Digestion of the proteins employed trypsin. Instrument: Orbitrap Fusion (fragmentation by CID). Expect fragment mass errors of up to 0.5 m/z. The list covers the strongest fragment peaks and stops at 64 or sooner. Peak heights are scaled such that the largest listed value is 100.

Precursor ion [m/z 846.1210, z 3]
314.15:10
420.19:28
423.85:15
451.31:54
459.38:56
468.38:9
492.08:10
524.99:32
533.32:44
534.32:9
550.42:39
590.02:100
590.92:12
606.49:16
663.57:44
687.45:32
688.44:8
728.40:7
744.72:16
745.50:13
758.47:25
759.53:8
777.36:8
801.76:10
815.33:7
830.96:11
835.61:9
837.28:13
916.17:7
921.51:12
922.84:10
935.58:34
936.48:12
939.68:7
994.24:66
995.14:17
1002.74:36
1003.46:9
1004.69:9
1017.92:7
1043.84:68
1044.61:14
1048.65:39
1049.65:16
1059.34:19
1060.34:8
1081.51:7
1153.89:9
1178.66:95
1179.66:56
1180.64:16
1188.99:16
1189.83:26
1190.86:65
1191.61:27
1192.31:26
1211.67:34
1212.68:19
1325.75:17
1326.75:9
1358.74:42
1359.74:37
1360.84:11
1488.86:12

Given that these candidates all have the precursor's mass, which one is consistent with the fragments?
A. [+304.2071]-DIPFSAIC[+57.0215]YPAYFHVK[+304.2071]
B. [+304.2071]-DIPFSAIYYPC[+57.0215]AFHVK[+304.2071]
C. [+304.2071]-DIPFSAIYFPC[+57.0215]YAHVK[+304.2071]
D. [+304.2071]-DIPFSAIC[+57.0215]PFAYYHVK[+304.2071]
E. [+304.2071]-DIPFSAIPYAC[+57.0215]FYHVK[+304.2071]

[+304.2071]-DIPFSAIYFPC[+57.0215]YAHVK[+304.2071], candidate C.

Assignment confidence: 99%
Ion assignments:
ion	m/z
b1+	420.19
y1+	451.31
b6++	468.38
b7++	524.99
b2+	533.32
b2+ isotope	534.32
y2+	550.42
y7++	590.02
b8++	606.49
y8++	663.57
y3+	687.45
y3+ isotope	688.44
b10++	728.40
y9++	744.72
y4+	758.47
b4+	777.36
y10++	801.76
y11++	837.28
y5+	921.51
b6+	935.58
b6+ isotope	936.48
b14++	994.24
y14++	1002.74
b15++	1043.84
b7+	1048.65
b7+ isotope	1049.65
y15++	1059.34
y6+	1081.51
y7+	1178.66
y7+ isotope	1179.66
b8+	1211.67
b8+ isotope	1212.68
y8+	1325.75
y8+ isotope	1326.75
b9+	1358.74
b9+ isotope	1359.74
y9+	1488.86